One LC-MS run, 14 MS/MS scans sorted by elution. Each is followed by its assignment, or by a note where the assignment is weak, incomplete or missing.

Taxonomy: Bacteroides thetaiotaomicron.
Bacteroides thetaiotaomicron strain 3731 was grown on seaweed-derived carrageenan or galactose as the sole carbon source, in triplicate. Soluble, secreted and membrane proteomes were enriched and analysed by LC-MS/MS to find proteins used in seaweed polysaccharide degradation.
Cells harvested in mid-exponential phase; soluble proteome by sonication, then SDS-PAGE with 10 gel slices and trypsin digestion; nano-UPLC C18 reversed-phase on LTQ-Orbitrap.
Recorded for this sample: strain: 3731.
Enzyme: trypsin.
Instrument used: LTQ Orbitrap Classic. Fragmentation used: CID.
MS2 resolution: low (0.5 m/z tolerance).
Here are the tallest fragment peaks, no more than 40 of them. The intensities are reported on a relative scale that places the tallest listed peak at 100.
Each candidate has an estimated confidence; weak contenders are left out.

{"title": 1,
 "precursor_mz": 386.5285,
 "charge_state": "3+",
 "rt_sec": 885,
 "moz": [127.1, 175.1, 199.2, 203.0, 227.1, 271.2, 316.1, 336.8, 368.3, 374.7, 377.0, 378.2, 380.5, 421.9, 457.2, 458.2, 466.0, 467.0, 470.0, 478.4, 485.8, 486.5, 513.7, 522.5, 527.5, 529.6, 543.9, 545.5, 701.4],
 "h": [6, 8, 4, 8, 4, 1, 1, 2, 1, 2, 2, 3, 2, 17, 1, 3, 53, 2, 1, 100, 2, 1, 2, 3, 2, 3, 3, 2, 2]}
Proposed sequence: AMIGNNVSHSK, good, 90%
Peaks accounted for: {"y9++": 478.4, "y8++": 421.9, "b2": 203.0, "a2": 175.1, "y10++": 543.9, "y4": 458.2}

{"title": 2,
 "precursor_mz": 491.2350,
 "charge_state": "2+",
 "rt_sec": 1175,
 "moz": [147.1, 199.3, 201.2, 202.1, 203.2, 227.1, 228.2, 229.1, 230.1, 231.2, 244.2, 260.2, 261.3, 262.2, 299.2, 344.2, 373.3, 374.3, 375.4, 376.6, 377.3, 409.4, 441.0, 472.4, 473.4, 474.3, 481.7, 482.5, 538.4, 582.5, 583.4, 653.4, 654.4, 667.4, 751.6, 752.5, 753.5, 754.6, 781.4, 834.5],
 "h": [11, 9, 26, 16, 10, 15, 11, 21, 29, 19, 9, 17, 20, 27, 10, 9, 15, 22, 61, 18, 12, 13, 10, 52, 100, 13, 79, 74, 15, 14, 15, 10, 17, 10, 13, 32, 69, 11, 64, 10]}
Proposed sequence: VTNEEFSR, firm, 99%
Peaks accounted for: {"y6": 781.4, "y2": 262.2, "b2": 201.2, "y4": 538.4, "y3": 409.4, "y5": 667.4, "y2-H2O": 244.2}

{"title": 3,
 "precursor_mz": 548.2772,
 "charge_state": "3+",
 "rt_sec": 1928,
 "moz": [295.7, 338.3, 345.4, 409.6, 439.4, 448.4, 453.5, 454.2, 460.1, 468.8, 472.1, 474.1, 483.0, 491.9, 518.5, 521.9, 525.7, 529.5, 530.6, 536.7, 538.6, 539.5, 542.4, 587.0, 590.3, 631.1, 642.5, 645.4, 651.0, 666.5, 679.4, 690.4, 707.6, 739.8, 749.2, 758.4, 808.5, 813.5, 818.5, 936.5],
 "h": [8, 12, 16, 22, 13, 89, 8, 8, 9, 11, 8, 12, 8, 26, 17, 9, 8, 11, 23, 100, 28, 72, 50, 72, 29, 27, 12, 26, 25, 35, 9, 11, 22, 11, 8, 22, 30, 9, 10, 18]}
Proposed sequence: QTIQHVQEENAAFK, firm, 99%
Peaks accounted for: {"y10++": 587.0, "prec-H2O+++": 542.4, "b12-H2O++": 666.5, "y7": 808.5, "b5-H2O": 590.3, "b9-H2O++": 538.6, "y11++": 651.0, "y12++ or b6": 707.6, "y8": 936.5, "y9++": 518.5, "b6-NH3": 690.4, "y8++": 468.8, "y6": 679.4, "b4-NH3": 454.2, "y12+++": 472.1, "b13++ or y13-H2O++": 749.2, "b4-H2O": 453.5, "b8++": 483.0}

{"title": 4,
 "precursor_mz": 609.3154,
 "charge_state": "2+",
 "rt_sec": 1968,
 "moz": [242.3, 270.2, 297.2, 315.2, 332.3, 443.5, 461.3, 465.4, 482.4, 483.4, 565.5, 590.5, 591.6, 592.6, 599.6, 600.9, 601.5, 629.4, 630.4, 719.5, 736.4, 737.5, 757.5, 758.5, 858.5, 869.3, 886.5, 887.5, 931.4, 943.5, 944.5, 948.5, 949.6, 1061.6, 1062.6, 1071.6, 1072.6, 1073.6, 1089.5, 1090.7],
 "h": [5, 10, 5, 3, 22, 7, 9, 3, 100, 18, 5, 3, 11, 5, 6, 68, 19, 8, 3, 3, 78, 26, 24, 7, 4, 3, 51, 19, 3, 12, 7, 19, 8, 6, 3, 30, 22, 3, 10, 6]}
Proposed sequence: RIPDFQEGQK, firm, 99%
Peaks accounted for: {"b4": 482.4, "y6": 736.4, "b7": 886.5, "b9": 1071.6, "y6 M+1": 737.5, "b6": 757.5, "b9 M+1": 1072.6, "y3": 332.3, "b7 M+1": 887.5, "y8": 948.5, "b4 M+1": 483.4, "b8": 943.5, "b2": 270.2, "y4": 461.3, "b5": 629.4, "y8 M+1": 949.6, "b6 M+1": 758.5, "b8 M+1": 944.5, "y9": 1061.6, "a2": 242.3, "a7": 858.5, "b4-NH3": 465.4, "y6-NH3": 719.5, "y9 M+1": 1062.6, "y8-NH3": 931.4, "b5 M+1": 630.4}

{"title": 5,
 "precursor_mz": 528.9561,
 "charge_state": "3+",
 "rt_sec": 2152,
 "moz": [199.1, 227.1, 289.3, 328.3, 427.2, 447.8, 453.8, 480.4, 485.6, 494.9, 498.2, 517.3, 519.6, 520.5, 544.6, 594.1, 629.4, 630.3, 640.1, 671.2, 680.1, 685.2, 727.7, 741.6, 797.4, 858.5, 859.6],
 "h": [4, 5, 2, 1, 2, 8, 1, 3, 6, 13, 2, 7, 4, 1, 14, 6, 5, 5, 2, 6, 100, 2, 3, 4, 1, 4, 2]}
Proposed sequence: LITAVPVDKETENR, good, 90%
Peaks accounted for: {"y12++": 680.1, "y9++": 544.6, "y10++": 594.1, "b2": 227.1, "y5-H2O": 630.3, "y11++": 629.4, "a2": 199.1, "b5-H2O": 480.4, "b12-H2O++": 640.1, "b3": 328.3}

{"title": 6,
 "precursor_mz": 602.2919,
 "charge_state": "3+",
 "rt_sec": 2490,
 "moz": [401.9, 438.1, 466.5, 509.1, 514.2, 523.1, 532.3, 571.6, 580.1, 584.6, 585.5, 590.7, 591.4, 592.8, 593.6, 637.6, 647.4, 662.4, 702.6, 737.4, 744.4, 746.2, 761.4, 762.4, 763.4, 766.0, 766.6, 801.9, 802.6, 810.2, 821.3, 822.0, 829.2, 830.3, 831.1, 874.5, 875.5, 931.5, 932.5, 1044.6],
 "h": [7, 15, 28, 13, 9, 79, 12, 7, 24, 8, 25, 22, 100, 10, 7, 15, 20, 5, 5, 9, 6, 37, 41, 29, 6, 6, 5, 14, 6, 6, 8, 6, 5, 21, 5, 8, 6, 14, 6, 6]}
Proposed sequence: WQRPYAELNDEQQK, firm, 99%
Peaks accounted for: {"b8++": 523.1, "y6": 761.4, "y12++": 746.2, "b7++": 466.5, "b9++": 580.1, "b13++": 830.3, "y5": 647.4, "b10++": 637.6, "y7++": 438.1, "b7": 931.5, "y4": 532.3, "y7": 874.5, "b6++": 401.9, "y13++": 810.2, "b7 M+1": 932.5, "y6-NH3": 744.4, "b12++": 766.0, "b6": 802.6, "b8": 1044.6, "y7 M+1": 875.5}

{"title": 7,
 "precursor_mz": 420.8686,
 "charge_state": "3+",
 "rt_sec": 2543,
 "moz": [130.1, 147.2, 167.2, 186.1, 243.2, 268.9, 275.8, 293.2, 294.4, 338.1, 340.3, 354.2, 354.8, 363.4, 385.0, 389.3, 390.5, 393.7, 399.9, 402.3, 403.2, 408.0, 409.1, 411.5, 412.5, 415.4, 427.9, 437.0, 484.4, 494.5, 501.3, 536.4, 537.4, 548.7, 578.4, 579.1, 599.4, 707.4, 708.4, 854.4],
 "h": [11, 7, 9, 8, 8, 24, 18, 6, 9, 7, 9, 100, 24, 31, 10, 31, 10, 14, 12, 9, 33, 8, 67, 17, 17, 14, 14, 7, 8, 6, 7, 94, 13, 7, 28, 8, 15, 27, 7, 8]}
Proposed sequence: ERM(ox)YEFLEK, good, 95%
Peaks accounted for: {"b5-H2O++": 354.2, "y4": 536.4, "y3": 389.3, "b5++": 363.4, "y4++": 268.9, "b6-H2O++": 427.9, "y4 M+1": 537.4, "y1-NH3": 130.1, "y3 M+1": 390.5, "b6-H2O": 854.4, "b7-H2O++": 484.4, "y1": 147.2, "b8-H2O++": 548.7, "b6++": 437.0}

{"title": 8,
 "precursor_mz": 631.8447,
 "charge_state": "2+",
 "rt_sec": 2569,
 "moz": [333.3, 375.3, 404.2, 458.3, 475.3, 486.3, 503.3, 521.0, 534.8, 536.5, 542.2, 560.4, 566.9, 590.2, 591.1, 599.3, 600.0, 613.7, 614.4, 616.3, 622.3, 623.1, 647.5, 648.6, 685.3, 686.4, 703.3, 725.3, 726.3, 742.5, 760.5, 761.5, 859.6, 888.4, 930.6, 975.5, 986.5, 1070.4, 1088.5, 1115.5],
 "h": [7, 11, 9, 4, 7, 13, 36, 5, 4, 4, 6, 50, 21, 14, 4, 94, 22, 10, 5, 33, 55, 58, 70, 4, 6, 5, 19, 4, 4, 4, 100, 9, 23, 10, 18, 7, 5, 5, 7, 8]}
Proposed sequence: FGQAVLSGQSIR, firm, 99%
Peaks accounted for: {"y7": 760.5, "b6-NH3": 599.3, "y6": 647.5, "prec-H2O++": 623.1, "y5": 560.4, "y4 or b5": 503.3, "b6": 616.3, "y8": 859.6, "b7": 703.3, "y9": 930.6, "b5-NH3 or y4-NH3": 486.3, "y3": 375.3, "b9": 888.4, "b4": 404.2, "y7 M+1": 761.5, "y11": 1115.5, "a5": 475.3, "b3": 333.3, "b10": 975.5, "b11": 1088.5, "b7-H2O": 685.3, "y5-H2O": 542.2, "b11-H2O": 1070.4, "y6 M+1": 648.6}

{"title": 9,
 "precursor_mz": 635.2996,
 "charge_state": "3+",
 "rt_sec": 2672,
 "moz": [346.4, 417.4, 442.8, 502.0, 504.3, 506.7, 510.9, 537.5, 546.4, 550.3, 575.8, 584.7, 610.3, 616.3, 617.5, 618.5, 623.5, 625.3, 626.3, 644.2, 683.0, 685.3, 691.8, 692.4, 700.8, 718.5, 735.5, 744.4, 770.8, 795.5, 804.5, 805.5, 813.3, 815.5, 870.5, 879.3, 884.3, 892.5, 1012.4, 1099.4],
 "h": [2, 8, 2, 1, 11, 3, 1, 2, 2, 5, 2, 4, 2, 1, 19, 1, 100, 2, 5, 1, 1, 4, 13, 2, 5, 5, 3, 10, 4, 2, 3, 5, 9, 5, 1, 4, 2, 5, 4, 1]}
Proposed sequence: MFQDYQAQSSTLSAAQK, firm, 99%
Peaks accounted for: {"y6": 617.5, "y13++ or b12-H2O++": 691.8, "y5": 504.3, "b13++": 744.4, "b6": 813.3, "y4": 417.4, "y8": 805.5, "b9++": 550.3, "b15++": 815.5, "y7": 718.5, "y9": 892.5, "b14-H2O++": 770.8, "b5": 685.3, "b8": 1012.4, "y15-H2O++": 804.5, "b13-H2O++": 735.5, "b8++": 506.7, "y3": 346.4, "y11++": 546.4, "y12++": 610.3, "y6 M+1": 618.5}

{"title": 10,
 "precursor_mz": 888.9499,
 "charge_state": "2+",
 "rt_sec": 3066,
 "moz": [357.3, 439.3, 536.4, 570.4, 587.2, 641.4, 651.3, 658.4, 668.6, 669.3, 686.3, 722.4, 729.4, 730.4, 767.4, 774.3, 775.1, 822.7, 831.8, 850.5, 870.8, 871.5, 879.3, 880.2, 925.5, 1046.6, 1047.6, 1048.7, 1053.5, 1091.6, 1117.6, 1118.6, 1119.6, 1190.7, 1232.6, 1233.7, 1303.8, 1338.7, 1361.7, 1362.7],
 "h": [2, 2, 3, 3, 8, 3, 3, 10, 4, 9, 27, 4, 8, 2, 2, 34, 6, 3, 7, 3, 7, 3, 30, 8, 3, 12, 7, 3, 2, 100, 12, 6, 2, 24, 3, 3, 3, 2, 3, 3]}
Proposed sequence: MVNEIVPVQQAETYR, good, 90%
Peaks accounted for: {"y9": 1091.6, "y13++": 774.3, "b6": 686.3, "y10": 1190.7, "a6": 658.4, "b6-NH3": 669.3, "b5": 587.2, "b5-NH3": 570.4, "y11": 1303.8, "y3": 439.3, "y6": 767.4, "b12": 1338.7}

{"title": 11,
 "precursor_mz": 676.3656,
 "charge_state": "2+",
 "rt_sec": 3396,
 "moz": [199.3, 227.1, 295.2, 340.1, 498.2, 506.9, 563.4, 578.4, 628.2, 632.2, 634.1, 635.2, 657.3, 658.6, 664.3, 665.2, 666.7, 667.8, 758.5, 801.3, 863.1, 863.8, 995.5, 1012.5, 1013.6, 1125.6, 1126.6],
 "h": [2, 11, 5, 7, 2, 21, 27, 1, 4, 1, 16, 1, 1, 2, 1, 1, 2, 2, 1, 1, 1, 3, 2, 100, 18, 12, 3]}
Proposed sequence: ILIPNGEFYASK, good, 90%
Peaks accounted for: {"y9": 1012.5, "y10++": 563.4, "y9++": 506.9, "y9 M+1": 1013.6, "y10": 1125.6, "b2": 227.1, "b3": 340.1, "y10 M+1": 1126.6}

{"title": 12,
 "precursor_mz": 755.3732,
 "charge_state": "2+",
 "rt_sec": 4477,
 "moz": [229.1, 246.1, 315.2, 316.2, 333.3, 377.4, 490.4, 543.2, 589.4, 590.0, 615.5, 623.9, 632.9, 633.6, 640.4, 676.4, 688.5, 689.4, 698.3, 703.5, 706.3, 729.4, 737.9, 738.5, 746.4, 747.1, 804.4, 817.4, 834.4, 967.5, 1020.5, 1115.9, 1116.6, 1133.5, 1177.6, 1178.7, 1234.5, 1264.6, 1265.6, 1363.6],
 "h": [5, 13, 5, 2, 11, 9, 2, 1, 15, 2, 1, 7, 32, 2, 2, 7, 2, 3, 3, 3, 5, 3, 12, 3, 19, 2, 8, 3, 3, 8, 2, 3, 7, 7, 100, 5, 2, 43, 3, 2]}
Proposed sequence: NMSPLYQWLTEK, firm, 99%
Peaks accounted for: {"y9": 1177.6, "y10": 1264.6, "y10++": 632.9, "prec-H2O++": 746.4, "y9++": 589.4, "b2": 246.1, "b3": 333.3, "y3": 377.4, "y7": 967.5, "y6": 804.4, "b9": 1133.5, "y10-H2O++": 623.9, "b9-NH3": 1116.6, "y5": 676.4, "b3-H2O": 315.2, "y9 M+1": 1178.7, "b6": 706.3, "b2-NH3": 229.1, "b7": 834.4, "y11++": 698.3, "b7-NH3": 817.4, "y10 M+1": 1265.6, "y4": 490.4, "b8": 1020.5, "b11": 1363.6, "b5": 543.2}

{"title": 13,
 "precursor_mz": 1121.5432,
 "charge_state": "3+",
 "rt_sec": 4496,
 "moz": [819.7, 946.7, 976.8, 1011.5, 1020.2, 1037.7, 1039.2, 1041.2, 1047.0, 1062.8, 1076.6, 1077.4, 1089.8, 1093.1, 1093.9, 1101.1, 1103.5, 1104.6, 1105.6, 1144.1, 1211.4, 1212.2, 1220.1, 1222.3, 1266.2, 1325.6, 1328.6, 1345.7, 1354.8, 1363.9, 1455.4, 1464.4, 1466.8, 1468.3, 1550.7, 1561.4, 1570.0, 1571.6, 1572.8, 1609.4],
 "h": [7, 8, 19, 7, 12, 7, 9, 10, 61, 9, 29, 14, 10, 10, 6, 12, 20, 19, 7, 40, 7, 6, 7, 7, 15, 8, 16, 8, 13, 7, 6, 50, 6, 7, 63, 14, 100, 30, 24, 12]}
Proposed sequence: VGAGAPMAPGAPVPPPAPSATPDFTMGDAKDDLPF, tentative, 60%; another sequence or form, tentative, 40%
Peaks accounted for: {"b33++": 1550.7, "y20++": 1047.0, "y22++": 1144.1, "b13": 1076.6, "b13 M+1": 1077.4, "y27++": 1354.8, "b22++": 946.7, "y27-H2O++": 1345.7, "b27++": 1222.3}

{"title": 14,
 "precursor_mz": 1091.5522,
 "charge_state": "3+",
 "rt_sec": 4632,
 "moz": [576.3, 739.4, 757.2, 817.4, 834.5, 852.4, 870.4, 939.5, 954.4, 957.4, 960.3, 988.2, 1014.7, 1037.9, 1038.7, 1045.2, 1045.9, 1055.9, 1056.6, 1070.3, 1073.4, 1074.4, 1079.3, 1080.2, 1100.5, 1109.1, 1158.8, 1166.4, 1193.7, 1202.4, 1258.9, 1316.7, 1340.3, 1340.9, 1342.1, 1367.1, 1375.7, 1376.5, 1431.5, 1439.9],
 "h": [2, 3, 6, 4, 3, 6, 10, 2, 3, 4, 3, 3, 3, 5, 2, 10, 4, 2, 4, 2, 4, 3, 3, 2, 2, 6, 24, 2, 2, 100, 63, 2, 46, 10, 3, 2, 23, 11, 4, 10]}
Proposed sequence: GSSYQAYISVQNELVAAYNELRDELALQK, good, 90%
Peaks accounted for: {"y21++": 1202.4, "y22++": 1258.9, "y23++": 1340.3, "y20++": 1158.8, "y24++": 1375.7, "b8": 870.4, "y18++": 1045.2, "y25++": 1439.9, "b8-H2O": 852.4, "b7": 757.2, "y19++": 1109.1, "y14++": 817.4, "b10": 1056.6, "b9": 957.4, "b7-H2O": 739.4, "y17++": 988.2, "b9-H2O": 939.5, "b6-H2O": 576.3}